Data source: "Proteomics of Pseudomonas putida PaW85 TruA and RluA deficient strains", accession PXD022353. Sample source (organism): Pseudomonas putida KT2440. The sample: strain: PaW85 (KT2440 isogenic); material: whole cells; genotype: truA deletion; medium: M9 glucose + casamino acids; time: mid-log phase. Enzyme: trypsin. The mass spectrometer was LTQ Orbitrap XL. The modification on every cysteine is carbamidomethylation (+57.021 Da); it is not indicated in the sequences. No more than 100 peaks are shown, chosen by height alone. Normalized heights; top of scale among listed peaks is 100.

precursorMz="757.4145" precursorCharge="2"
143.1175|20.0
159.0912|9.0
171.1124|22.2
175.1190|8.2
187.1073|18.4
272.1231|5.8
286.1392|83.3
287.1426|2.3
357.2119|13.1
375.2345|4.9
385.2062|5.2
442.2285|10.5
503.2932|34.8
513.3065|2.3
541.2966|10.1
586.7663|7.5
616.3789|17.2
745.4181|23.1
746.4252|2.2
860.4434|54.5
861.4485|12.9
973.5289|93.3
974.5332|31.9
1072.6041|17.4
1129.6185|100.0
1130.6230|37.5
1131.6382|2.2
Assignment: GLDVGVLDEIGASLR - secure
Modifications: none | Formula: C65H112N18O23 | Calculated mass: 1512.8148 Da | Error: -0.2 ppm | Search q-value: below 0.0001 | Observed mass: 1512.814 Da
Assigned peaks: a2+ at 143.1175, b2+ at 171.1124, y1+ at 175.1190, internal-DVG at 272.1231, b3+ at 286.1392, b3+ 13C at 287.1426, a4+ at 357.2119, y3+ at 375.2345, b4+ at 385.2062, b5+ at 442.2285, y5+ at 503.2932, b6+ at 541.2966, y6+ at 616.3789, y7+ at 745.4181, y7+ 13C at 746.4252, y8+ at 860.4434, y8+ 13C at 861.4485, y9+ at 973.5289, y9+ 13C at 974.5332, y10+ at 1072.6041, y11+ at 1129.6185, y11+ 13C at 1130.6230